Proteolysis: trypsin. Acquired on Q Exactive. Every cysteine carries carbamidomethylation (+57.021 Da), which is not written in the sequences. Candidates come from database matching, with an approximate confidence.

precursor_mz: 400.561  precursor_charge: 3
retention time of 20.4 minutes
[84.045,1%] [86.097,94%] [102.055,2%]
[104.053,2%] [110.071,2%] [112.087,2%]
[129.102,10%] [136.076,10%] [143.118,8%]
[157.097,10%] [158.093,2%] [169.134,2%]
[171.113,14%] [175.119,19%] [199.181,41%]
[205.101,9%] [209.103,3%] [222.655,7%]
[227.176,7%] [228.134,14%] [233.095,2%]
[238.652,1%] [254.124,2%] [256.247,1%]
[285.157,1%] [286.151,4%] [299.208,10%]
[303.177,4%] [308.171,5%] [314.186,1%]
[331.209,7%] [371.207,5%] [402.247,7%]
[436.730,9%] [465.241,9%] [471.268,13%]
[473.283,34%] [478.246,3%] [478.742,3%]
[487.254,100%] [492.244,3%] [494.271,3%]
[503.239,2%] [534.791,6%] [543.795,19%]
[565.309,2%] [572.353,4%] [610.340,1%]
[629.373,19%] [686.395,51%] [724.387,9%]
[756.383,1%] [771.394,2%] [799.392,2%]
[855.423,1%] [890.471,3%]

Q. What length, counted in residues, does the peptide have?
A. The peptide is 10 residues long.

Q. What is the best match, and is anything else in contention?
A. LITMNRPQAR (confidence 0.95)

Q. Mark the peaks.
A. 84.045 (imm. Q-NH3), 86.097 (imm. L/I), 104.053 (imm. M), 112.087 (imm. R-NH3), 158.093 (y1-NH3), 175.119 (y1), 199.181 (a2), 205.101 (TM-CO internal), 227.176 (b2), 233.095 (TM internal), 314.186 (y5 2+), 371.207 (y6 2+), 436.730 (y7 2+), 471.268 (y4), 478.246 (y8-H2O 2+), 478.742 (y8-NH3 2+), 487.254 (y8 2+), 503.239 (TMNR internal), 534.791 (y9-H2O 2+), 543.795 (y9 2+), 610.340 (y5-NH3), 724.387 (y6-NH3), 855.423 (y7-NH3)

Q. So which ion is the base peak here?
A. Ion y8 2+ is the peak at m/z 487.254: the last 8 residues (TMNRPQAR), charge 2+.